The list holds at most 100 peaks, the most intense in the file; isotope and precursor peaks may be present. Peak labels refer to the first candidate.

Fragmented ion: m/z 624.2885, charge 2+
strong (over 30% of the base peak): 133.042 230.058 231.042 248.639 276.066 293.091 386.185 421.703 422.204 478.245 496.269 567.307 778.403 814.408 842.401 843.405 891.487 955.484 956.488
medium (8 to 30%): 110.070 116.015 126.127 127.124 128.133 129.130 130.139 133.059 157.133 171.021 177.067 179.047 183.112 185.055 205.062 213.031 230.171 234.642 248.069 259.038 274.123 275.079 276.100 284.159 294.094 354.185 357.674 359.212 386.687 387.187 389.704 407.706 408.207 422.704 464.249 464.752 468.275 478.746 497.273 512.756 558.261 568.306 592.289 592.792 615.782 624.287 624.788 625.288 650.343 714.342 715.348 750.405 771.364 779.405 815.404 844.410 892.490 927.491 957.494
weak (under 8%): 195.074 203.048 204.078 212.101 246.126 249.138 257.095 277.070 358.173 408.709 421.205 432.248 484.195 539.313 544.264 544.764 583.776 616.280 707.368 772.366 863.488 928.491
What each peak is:
133.059	y1 +N
293.091	y2 +C[Carbamidomethyl]
359.212	b1 +[TMT6plex]-E
496.269	b2 +H
567.307	b3 +A
714.342	b4 +M[Oxidation]
357.674	b4++
771.364	b5 +G
386.185	b5++
842.401	b6 +A
421.703	b6++
955.484	b7 +I
478.245	b7++
558.261	b8++ +C[Carbamidomethyl]
275.079	y2-H2O
276.066	y2-NH3
650.343	b4-CH4SO
707.368	b5-CH4SO
778.403	b6-CH4SO
891.487	b7-CH4SO
468.275	a2
539.313	a3
814.408	a6
927.491	a7
592.289	precursor-CH4SO++
624.287	precursor++
177.067	int M[Oxidation]G-CO
205.062	int M[Oxidation]G
246.126	int IC[Carbamidomethyl]-CO
274.123	int IC[Carbamidomethyl]
276.100	int AM[Oxidation]G
110.070	immonium H
133.042	immonium C(cam)
230.171	whole tag
126.127	reporter
127.124	reporter
128.133	reporter
129.130	reporter
130.139	reporter
277.070	y2-NH3 isotope
294.094	y2 isotope
358.173	b4++ isotope
386.687	b5++ isotope
387.187	b5++ 2nd isotope
422.204	b6++ isotope
422.704	b6++ 2nd isotope
478.746	b7++ isotope
497.273	b2 isotope
568.306	b3 isotope
592.792	precursor-CH4SO++ isotope
624.788	precursor++ isotope
625.288	precursor++ 2nd isotope
715.348	b4 isotope
772.366	b5 isotope
779.405	b6-CH4SO isotope
815.404	a6 isotope
843.405	b6 isotope
844.410	b6 2nd isotope
892.490	b7-CH4SO isotope
928.491	a7 isotope
956.488	b7 isotope
957.494	b7 2nd isotope
Candidate: [TMT6plex]-EHAM[Oxidation]GAIC[Carbamidomethyl]N 0.99
Precursor error: -1.0 ppm | Share of listed intensity explained: 74% | Cleavages seen: 8 of 8 | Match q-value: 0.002 | Protein: transketolase (HaLaN_17110, A0A699ZBN7) | Protein positions: 459-467 | Peptide ends: one end was not made by the enzyme | Residues whose order the peaks leave open: none

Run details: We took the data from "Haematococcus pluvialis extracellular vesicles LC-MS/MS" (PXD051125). EVs isolated from culture medium; proteins extracted with an exosome protein kit, reduced with DTT, alkylated with iodoacetamide, trypsin digested, C18 desalted, TMT labelled, HPLC fractionated, LC-MS/MS, MaxQuant. Recorded for this sample: organism: Haematococcus pluvialis; material: extracellular vesicles from culture medium; treatment: high light (350 µmol/m2/s) and sodium acetate (45 mM) stress; extract: exosome protein extraction kit, tryptic peptides; method: TMT labelling, HPLC fractionation, LC-MS/MS. Enzyme: trypsin.